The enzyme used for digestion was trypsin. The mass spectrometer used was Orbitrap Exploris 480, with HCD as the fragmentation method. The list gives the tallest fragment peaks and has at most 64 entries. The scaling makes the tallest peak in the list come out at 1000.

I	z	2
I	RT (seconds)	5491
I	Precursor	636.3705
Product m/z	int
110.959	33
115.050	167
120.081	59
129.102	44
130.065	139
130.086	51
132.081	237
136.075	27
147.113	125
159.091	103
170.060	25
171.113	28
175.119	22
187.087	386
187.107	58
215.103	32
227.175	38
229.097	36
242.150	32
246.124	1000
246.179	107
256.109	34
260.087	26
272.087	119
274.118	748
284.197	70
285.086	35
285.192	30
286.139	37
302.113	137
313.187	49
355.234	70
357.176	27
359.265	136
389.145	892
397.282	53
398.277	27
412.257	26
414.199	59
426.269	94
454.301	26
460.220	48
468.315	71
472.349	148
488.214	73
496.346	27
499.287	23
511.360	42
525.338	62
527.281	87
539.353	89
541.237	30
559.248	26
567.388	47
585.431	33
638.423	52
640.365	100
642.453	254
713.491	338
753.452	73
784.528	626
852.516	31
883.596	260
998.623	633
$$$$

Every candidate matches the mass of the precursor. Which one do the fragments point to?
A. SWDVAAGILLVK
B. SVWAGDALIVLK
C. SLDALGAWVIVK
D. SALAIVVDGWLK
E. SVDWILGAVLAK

Answer A: SWDVAAGILLVK. A count of matched b and y ions gives 14 for A, 5 for B, 3 for C, 1 for D and 4 for E.

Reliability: 99%
Assigned peaks: y1-H2O = 129.102, y1-NH3 = 130.086, y1 = 147.113, immonium W = 159.091, int. VA = 171.113, int. DV-CO = 187.107, int. DV = 215.103, int. IL = 227.175, int. VAA = 242.150, a2 = 246.124, y2 = 246.179, b2-H2O = 256.109, b2 = 274.118, int. GIL = 284.197, int. DVA = 286.139, int. WD = 302.113, int. AAGI = 313.187, int. AGIL = 355.234, int. DVAA = 357.176, y3 = 359.265, b3 = 389.145, int. GILL = 397.282, a4 = 460.220, y4 = 472.349, b4 = 488.214, b5-H2O = 541.237, b5 = 559.248, y5 = 585.431, y6 = 642.453, y7 = 713.491, y8 = 784.528, y9 = 883.596, y10 = 998.623